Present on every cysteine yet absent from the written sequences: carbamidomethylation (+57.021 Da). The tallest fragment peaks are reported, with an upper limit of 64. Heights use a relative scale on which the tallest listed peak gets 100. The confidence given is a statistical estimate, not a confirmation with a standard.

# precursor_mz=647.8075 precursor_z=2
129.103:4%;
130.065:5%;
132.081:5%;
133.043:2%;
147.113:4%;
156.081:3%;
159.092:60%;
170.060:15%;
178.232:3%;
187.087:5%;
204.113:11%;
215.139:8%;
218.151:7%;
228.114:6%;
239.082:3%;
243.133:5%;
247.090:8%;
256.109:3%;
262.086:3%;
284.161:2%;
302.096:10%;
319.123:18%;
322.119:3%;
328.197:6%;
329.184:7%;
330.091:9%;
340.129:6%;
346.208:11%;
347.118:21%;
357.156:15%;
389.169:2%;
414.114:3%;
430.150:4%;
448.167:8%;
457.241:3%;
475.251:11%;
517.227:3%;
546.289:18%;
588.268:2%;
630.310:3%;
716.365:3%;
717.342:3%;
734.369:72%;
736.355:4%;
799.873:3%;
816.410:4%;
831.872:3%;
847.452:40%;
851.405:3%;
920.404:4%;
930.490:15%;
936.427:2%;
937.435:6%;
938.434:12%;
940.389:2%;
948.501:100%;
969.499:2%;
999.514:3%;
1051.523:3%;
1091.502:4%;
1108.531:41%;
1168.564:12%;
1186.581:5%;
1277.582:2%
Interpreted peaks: 948.501 = y9, 734.369 = y7, 159.092 = immonium W, 1108.531 = y10, 847.452 = y8, 347.118 = b2, 319.123 = a2, 546.289 = y5, 930.490 = y9-H2O, 346.208 = y3, 475.251 = y4, 448.167 = b3, 215.139 = int(TL), 329.184 = y3-NH3, 218.151 = y2, 328.197 = y3-H2O, 430.150 = b3-H2O, 147.113 = y1, 129.103 = y1-H2O, 1091.502 = y10-NH3, 630.310 = y6-NH3, 457.241 = y4-H2O, 716.365 = y7-H2O, 262.086 = int(CT), 717.342 = y7-NH3, 389.169 = int(STAE), 133.043 = immonium C(cam)
Candidate peptides:
#1 WCTLSTAEQAK (0.99)
Theoretical neutral mass: 1293.6023 Da | Cleavages seen: 9 of 10 | Neutral mass: 1293.600 Da

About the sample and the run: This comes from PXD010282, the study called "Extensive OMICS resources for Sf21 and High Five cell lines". Organisms in this study: Spodoptera frugiperda and Trichoplusia ni. Conditions of this sample: strain: High Five; material: cells; extract: tryptic peptides, high pH reversed-phase prefractionated; method: MaxQuant Andromeda peak list, HCD FTMS. Proteins were subjected to digestion with trypsin. Where isotope peaks gave a fragment's charge, it was converted to its singly charged m/z.